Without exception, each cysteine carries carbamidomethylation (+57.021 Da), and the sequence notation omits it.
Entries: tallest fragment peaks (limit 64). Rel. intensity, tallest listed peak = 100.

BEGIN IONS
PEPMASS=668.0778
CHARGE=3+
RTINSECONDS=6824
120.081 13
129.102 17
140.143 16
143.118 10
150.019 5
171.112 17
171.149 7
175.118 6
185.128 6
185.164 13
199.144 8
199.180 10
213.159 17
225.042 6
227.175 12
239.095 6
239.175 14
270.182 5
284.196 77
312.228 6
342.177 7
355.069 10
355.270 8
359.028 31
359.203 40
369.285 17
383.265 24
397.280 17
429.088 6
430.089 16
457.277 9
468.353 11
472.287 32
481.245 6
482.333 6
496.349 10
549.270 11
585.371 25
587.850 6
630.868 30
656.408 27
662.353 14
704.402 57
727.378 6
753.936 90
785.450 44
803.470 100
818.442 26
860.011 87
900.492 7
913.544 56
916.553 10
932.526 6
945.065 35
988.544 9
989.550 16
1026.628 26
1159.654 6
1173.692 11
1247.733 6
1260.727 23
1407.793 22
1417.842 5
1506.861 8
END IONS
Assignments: {"imm. F": 120.081, "a2": 143.118, "b2": 171.112, "int. VV-28": 171.149, "y1": 175.118, "int. AI": 185.128, "int. LV-28": 185.164, "int. VV": 199.144, "int. IL-28": 199.180, "int. LV": 213.159, "int. IL": 227.175, "b3": 284.196, "int. LVV": 312.228, "y3-17": 342.177, "y3": 359.203, "a4": 369.285, "int. GILV": 383.265, "b4": 397.280, "y8(2+)": 457.277, "a5": 468.353, "y4": 472.287, "int. VFSF": 481.245, "b5": 496.349, "y5": 585.371, "y11(2+)": 630.868, "y6": 656.408, "y12(2+)": 704.402, "y13(2+)": 753.936, "y7": 785.450, "y14(2+)": 803.470, "y15(2+)": 860.011, "y8": 913.544, "y16(2+)": 916.553, "y17(2+)": 945.065, "y9": 1026.628, "y10": 1173.692, "y11": 1260.727, "y12": 1407.793, "b13": 1417.842, "y13": 1506.861}
Plausible peptides:
1. LGILVVFSFIKEAILPSR, probability 0.99
Mods: none | Calculated monoisotopic mass: 2001.2027 Da | Mass error: +4.4 ppm | Matched intensity: 80% | Bonds covered: 16 of 17 | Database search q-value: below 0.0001 | Organism: Homo sapiens

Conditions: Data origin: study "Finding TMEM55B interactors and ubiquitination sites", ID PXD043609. The sample is from Homo sapiens. Sample details: strain: U2OS; material: cells; genotype: overexpression of TMEM55B-GFP; extract: GFP immunoprecipitation, gel bands. Proteins were cut into peptides with trypsin. Mass spectrometer Orbitrap Fusion Lumos, fragmentation HCD.